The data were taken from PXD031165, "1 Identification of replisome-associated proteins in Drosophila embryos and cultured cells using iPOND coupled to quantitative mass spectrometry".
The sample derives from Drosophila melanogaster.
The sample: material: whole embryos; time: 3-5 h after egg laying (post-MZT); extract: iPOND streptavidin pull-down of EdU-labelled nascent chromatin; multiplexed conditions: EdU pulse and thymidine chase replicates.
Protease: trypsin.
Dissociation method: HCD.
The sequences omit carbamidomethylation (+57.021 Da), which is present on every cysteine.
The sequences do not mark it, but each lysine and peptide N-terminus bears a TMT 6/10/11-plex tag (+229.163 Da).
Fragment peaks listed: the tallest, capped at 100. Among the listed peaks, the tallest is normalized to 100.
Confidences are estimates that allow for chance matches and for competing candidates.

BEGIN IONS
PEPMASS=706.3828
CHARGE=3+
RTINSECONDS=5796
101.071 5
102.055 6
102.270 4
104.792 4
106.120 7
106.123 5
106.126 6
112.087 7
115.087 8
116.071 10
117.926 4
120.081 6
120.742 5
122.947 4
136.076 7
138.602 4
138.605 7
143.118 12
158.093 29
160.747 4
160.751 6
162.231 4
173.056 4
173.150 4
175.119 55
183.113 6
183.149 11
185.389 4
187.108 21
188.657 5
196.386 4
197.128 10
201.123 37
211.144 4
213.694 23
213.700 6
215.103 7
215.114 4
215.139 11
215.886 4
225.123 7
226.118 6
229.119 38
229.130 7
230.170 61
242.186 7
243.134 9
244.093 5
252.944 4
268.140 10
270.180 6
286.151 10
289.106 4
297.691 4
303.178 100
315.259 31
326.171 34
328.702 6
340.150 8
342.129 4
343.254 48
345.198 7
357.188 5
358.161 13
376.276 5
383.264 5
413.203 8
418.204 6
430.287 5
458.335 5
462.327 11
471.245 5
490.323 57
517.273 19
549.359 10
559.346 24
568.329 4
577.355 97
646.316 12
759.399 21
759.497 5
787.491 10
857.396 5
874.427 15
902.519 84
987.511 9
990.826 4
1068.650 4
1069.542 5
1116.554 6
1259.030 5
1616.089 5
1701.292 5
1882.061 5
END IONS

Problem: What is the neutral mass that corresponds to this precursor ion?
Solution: 2116.127 Da, calculated as (m/z − 1.00728) × 3.

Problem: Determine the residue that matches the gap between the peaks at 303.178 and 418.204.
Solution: Measured gap 115.026 versus residue mass 115.027: a match to aspartate (D).

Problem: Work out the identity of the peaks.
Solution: 175.12 [y1]; 303.18 [y3]; 418.20 [y4]; 517.27 [y5]; 646.32 [y6]; 759.40 [y7]; 874.43 [y8]; 987.51 [y9]; 1116.55 [y10]; 343.25 [b1]; 490.32 [b2]; 577.36 [b3]; 787.49 [b5]; 902.52 [b6]; 158.09 [y1-NH3]; 229.13 [y2-NH3]; 286.15 [y3-NH3]; 857.40 [y8-NH3]; 559.35 [b3-H2O]; 315.26 [a1]; 462.33 [a2]; 549.36 [a3]; 759.50 [a5]; 173.06 [DG internal]; 183.15 [PL-CO internal]; 187.11 [DV-CO internal]; 201.12 [LD-CO internal]; 211.14 [PL internal]; 215.10 [DV internal]; 215.14 [EI-CO internal]; 225.12 [EI-H2O internal]; 229.12 [LD internal]; 243.13 [EI internal]; 244.09 [DGA internal]; 326.17 [PLD internal]; 340.15 [EID-H2O internal]; 358.16 [EID internal]; 413.20 [SPLD internal]; 471.25 [EIDL internal]; 102.06 [Imm-E]; 112.09 [Imm-R-NH3]; 120.08 [Imm-F]; 230.17 [whole tag]

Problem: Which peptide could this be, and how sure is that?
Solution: {"IFSPLDVEIDLEVDGAR": "99%"}

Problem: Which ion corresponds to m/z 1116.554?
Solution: The ion y10 accounts for m/z 1116.554: the last 10 residues (EIDLEVDGAR), charge 1+.

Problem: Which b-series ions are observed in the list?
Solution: b1, b2, b3, b5 and b6.

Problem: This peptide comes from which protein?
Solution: Nuclear RNA export factor 2 (nxf2, Q9VV73), residues 291 to 307.

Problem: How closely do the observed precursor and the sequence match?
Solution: Taking 706.3824 as the calculated m/z, the error equals +0.5 ppm.